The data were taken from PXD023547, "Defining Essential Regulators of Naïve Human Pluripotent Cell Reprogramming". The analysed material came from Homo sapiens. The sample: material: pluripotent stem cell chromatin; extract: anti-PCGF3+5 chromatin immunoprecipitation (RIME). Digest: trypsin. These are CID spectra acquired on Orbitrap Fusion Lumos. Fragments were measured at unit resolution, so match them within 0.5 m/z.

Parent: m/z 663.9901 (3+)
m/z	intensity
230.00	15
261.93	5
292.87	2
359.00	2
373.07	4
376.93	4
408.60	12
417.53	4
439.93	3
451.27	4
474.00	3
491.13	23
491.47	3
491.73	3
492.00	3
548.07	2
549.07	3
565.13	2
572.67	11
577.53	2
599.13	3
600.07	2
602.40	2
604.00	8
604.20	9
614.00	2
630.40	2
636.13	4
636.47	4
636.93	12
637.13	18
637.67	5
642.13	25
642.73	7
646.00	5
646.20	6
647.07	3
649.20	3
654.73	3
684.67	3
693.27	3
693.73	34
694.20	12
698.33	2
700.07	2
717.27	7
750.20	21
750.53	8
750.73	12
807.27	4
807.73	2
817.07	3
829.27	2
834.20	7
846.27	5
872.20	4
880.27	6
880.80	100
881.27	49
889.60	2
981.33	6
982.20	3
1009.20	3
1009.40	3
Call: (tmtpro)-DQQSAFYEILNM(ox)PN
Confidence: fairly confident
Mods: a TMTpro tag on the N-terminus and oxidation on M12
Chemical formula: C81[13C]7H133N19[15N]2O29S
Calculated monoisotopic mass: 1988.9474 Da
Protein's organism: Staphylococcus aureus
Termini: one end was not made by the enzyme
Peak assignments:
y2 230.00
y3-H2O 359.00
y4 491.13
b7²⁺ 572.67
y5 604.20
b8²⁺ 637.13
b9²⁺ 693.73
y6 717.27
b10²⁺ 750.20
b11²⁺ 807.27
y7 846.27
b12²⁺ 880.80
b6 981.33
b6 13C 982.20
y8 1009.40